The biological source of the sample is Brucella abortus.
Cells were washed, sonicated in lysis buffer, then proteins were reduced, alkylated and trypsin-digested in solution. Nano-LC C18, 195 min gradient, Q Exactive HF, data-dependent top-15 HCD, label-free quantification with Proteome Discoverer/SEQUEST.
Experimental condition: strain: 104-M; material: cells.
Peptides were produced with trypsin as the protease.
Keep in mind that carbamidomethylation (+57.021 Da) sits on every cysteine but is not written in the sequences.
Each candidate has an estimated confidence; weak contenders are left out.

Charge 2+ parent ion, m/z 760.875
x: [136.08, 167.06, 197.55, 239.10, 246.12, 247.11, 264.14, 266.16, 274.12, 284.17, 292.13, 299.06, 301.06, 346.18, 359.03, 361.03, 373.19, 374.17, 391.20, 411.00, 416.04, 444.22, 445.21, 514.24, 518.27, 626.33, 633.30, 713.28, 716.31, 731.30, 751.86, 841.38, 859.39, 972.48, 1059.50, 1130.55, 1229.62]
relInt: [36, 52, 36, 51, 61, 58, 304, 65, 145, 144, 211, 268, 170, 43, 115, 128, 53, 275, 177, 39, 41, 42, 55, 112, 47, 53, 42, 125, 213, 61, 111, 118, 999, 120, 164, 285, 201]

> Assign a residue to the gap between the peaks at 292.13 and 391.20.
The interval measures 99.07 and matches valine (V), residue mass 99.07.

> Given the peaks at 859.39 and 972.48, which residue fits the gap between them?
The gap amounts to 113.09; the matching residue is leucine or isoleucine (L/I) at residue mass 113.08.

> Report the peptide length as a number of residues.
It has 13 residues.

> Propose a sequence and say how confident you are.
QYVASIPEDYAHK - near certain, 99%

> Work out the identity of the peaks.
284.17 y_2, 518.27 y_4, 633.30 y_5, 859.39 y_7, 972.48 y_8, 1059.50 y_9, 1130.55 y_10, 1229.62 y_11, 292.13 b_2, 391.20 b_3, 266.16 y_2-H2O, 841.38 y_7-H2O, 274.12 b_2-H2O, 373.19 b_3-H2O, 374.17 b_3-NH3, 444.22 b_4-H2O, 445.21 b_4-NH3, 264.14 a_2, 751.86 prec-H2O 2+, 713.28 internal-PEDYAH, 136.08 imm(Y)

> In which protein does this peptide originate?
L,D-TPase catalytic domain-containing protein (BruAb1_1841, Q57B29), residues 206 to 218.

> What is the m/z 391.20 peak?
The m/z 391.20 peak is b_3, meaning the first 3 residues (QYV), charge 1+.

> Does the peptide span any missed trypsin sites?
Zero missed sites.